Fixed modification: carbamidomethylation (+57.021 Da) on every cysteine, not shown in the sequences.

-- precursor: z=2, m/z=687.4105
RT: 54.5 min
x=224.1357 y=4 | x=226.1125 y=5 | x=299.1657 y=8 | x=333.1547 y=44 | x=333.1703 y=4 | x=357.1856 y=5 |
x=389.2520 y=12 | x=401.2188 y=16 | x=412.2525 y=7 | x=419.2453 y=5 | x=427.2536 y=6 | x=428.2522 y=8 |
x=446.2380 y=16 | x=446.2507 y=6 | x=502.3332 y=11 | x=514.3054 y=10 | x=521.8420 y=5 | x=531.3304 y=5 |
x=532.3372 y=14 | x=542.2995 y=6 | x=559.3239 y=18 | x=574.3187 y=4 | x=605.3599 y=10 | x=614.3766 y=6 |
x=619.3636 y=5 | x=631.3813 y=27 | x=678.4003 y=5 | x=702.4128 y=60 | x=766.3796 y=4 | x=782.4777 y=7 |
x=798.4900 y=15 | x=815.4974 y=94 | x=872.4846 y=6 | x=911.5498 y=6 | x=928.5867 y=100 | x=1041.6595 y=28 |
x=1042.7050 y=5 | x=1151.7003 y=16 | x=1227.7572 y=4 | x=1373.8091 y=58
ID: FGQILIAEINKK
Conf.: 99%
Mods: none | Precursor mass error: -1.0 ppm | Intensity explained: 78% | Cleavages seen: 7 of 11 | Observed mass: 1372.806 Da
What each peak is:
x=224.1357 y=4 = ? | x=226.1125 y=5 = ? | x=299.1657 y=8 = ? | x=333.1547 y=44 = b(3) | x=333.1703 y=4 = ? | x=357.1856 y=5 = ? |
x=389.2520 y=12 = y(3) | x=401.2188 y=16 = ? | x=412.2525 y=7 = int GQIL | x=419.2453 y=5 = ? | x=427.2536 y=6 = int LIAE | x=428.2522 y=8 = ? |
x=446.2380 y=16 = b(4) | x=446.2507 y=6 = ? | x=502.3332 y=11 = y(4) | x=514.3054 y=10 = ? | x=521.8420 y=5 = ? | x=531.3304 y=5 = a(5) |
x=532.3372 y=14 = ? | x=542.2995 y=6 = b(5)-NH3 | x=559.3239 y=18 = b(5) | x=574.3187 y=4 = ? | x=605.3599 y=10 = ? | x=614.3766 y=6 = ? |
x=619.3636 y=5 = ? | x=631.3813 y=27 = y(5) | x=678.4003 y=5 = p-H2O^2 | x=702.4128 y=60 = y(6) | x=766.3796 y=4 = ? | x=782.4777 y=7 = ? |
x=798.4900 y=15 = ? | x=815.4974 y=94 = y(7) | x=872.4846 y=6 = b(8) | x=911.5498 y=6 = y(8)-NH3 | x=928.5867 y=100 = y(8) | x=1041.6595 y=28 = y(9) |
x=1042.7050 y=5 = ? | x=1151.7003 y=16 = y(10)-H2O | x=1227.7572 y=4 = ? | x=1373.8091 y=58 = p

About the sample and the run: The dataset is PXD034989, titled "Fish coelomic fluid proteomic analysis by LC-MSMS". The study characterises the proteome of rainbow trout coelomic fluid and looks for proteins that explain why salmonid eggs stay viable after ovulation. Coelomic fluid from three salmonid species was compared with ovarian fluid from non-salmonid fishes. Rainbow trout coelomic fluid was also fractionated by gel filtration and anion exchange, and the fractions that preserved egg viability were analysed. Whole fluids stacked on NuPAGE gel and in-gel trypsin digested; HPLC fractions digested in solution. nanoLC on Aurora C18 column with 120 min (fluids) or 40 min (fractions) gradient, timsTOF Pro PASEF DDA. Digested with trypsin. Instrument: timsTOF Pro.